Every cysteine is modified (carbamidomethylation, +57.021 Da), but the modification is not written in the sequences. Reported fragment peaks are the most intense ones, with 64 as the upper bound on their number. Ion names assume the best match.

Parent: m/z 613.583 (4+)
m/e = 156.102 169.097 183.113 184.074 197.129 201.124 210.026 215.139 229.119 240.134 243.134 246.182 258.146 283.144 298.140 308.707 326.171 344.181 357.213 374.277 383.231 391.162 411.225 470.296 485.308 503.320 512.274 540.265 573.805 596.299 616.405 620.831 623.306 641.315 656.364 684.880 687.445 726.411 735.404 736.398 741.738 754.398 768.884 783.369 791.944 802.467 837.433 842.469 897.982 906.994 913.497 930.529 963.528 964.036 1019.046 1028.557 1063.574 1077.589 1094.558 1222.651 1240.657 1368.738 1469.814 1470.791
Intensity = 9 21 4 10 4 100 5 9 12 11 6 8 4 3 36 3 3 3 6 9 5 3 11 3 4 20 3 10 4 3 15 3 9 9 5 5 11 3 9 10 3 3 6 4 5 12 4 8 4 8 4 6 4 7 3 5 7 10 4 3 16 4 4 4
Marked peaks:
ion	m/z
a2	201.124
int PAE	298.140
int PA	169.097
y4	503.320
y10	1240.657
y5	616.405
y7	802.467
b2	229.119
y6	687.445
int EK-H2O	240.134
int IPAE	411.225
y9	1077.589
int PAEIE	540.265
y12 2+	735.404
int PAEIET	641.315
y3	374.277
int TL	215.139
y15 2+	906.994
y14 2+	842.469
y2	246.182
y18 2+	1063.574
y16 2+ isotope	964.036
int EKV	357.213
y8	930.529
int EI	243.134
y11 2+	684.880
y13 2+	791.944
y16 2+	963.528
y8-NH3	913.497
y4-H2O	485.308
y15-H2O 2+	897.982
y11	1368.738
int EK	258.146
b19-H2O 2+	1094.558
int TL-H2O	197.129
y12	1469.814
b3	326.171
y19 3+	741.738
int FQD	391.162
int IEKV	470.296
y17-H2O 2+	1019.046
y12-H2O 2+	726.411
int IET	344.181
y10 2+	620.831
y10-H2O	1222.651
y5 2+	308.707
Rank 1: DIPAEIETLTKYFQDAIEKVK
Probability: 99%
Elemental formula: C112H179N25O36
Backbone bonds with an ion: 17 of 20
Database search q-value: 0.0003
Protein's organism: Salmo salar
Order not shown by the fragments: D1-I2, A4-E5, V20-K21

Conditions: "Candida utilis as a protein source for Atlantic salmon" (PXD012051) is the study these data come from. The material is from Salmo salar. Sample details: material: blood plasma. The protease here was trypsin. Instrument used: Q Exactive.